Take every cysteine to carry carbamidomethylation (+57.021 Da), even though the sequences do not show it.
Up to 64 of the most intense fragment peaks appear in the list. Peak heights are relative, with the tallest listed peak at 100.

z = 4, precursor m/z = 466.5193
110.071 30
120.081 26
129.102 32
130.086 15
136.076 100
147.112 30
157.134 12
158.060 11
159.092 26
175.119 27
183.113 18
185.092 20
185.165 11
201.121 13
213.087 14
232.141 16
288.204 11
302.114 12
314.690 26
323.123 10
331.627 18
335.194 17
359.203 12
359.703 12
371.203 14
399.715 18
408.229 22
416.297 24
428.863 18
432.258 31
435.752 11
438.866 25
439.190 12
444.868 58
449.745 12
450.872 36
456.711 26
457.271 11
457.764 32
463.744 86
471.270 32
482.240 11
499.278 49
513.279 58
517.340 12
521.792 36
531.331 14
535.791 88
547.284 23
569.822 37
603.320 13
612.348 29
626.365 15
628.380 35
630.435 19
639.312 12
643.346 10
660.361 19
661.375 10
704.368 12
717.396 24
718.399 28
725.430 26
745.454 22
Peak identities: 147.112 [y1]; 371.203 [y3]; 612.348 [y5]; 725.430 [y6]; 335.194 [b5++]; 399.715 [b6++]; 463.744 [b7++]; 513.279 [b8++]; 569.822 [b9++]; 626.365 [b10++]; 129.102 [y1-H2O]; 130.086 [y1-NH3]; 482.240 [y4-NH3]; 110.071 [H immonium]
Best candidate: RRQLDEQVLLLQHSK
Estimated confidence: 0.99
Alternative assignments: -
Modified residues: none; Monoisotopic mass: 1862.0486 Da; Mass error: -0.3 ppm; Backbone bonds with an ion: 8 of 14; Source protein: PALM2-AKAP2 fusion protein (Pakap, O54931); Residues: 28-42; Neutral mass: 1862.048 Da; Residues whose order the peaks leave open: R1-D5, L11-Q12, H13-S14

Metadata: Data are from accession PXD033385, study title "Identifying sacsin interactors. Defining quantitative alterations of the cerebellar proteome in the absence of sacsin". Organisms in this study: Homo sapiens and Mus musculus. Proteolysis was carried out with trypsin. Which fragmentation method? HCD.